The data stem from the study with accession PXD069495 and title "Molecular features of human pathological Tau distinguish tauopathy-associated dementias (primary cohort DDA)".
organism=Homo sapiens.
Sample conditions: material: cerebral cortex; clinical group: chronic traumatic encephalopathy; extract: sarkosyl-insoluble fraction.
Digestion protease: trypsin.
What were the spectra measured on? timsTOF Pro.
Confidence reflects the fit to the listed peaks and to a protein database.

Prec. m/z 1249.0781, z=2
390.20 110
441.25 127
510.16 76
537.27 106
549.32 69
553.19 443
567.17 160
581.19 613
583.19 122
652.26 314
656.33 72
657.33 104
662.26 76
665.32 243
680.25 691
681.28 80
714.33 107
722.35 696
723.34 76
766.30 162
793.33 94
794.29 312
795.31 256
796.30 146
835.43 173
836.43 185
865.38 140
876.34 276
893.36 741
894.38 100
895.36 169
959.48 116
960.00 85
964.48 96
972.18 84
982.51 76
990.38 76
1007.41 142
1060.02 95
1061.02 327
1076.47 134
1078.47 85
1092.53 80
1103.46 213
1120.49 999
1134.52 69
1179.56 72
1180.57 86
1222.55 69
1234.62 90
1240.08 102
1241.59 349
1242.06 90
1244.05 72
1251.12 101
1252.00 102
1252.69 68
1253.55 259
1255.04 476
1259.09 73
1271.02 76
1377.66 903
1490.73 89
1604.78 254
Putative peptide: GSDC(triox)GIVNVNIPTSGAEIGGAFGGEK
ID confidence: 80%
Alternatives: other - 20%
Fragment annotation: y4 390.20 | internal NVNI 441.25 | y5 537.27 | a6 553.19 | b6 581.19 | a7 652.26 | y7 665.32 | b7 680.25 | y8 722.35 | a8 766.30 | b8 794.29 | y9 835.43 | y9 iso1 836.43 | b9-NH3 876.34 | b9 893.36 | y10 964.48 | b10-NH3 990.38 | b10 1007.41 | y12 1092.53 | b11-NH3 1103.46 | b11 1120.49 | y13 1179.56 | y13 iso1 1180.57 | p-H2O^2 1240.08 | y15 1377.66 | y16 1490.73 | y17 1604.78